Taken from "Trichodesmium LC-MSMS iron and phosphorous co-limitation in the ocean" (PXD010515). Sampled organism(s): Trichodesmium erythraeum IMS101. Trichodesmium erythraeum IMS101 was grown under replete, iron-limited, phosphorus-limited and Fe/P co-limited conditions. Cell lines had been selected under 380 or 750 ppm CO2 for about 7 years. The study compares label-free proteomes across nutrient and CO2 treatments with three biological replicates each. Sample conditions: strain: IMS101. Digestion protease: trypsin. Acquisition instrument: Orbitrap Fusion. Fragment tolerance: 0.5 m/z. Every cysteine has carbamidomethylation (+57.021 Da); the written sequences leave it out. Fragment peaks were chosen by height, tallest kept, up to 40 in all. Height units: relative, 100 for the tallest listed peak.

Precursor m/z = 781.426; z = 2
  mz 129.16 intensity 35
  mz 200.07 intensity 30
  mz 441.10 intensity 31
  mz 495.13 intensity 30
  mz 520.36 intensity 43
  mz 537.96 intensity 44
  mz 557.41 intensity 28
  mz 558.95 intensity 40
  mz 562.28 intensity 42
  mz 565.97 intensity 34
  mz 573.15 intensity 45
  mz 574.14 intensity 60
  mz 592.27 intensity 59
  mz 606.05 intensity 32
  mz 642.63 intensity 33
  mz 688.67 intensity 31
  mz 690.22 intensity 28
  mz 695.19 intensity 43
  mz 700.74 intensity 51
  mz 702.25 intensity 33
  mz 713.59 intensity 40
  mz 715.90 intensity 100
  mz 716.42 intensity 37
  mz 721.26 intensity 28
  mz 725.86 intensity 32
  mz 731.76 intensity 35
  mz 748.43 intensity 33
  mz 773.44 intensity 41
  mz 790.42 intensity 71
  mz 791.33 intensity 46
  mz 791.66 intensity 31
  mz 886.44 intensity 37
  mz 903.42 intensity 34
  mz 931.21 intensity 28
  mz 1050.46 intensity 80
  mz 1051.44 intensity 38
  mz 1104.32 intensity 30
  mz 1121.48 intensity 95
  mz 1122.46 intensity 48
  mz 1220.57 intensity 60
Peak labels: 562.28: y_5; 790.42: y_7; 903.42: y_8; 1050.46: y_9; 1121.48: y_10; 1220.57: y_11; 200.07: b_2; 441.10: b_5; 886.44: b_9; 791.33: y_7+i; 1051.44: y_9+i; 1122.46: y_10+i
Proposed peptides:
1. KAAAVAFINNTASQR	99%
Molecular formula: C67H112N22O21
Intensity explained: 36%
Bond coverage: 8 of 14
Cleavage: one end was not made by the enzyme
Order not fixed by the main ion series: K1-A2, T11-R15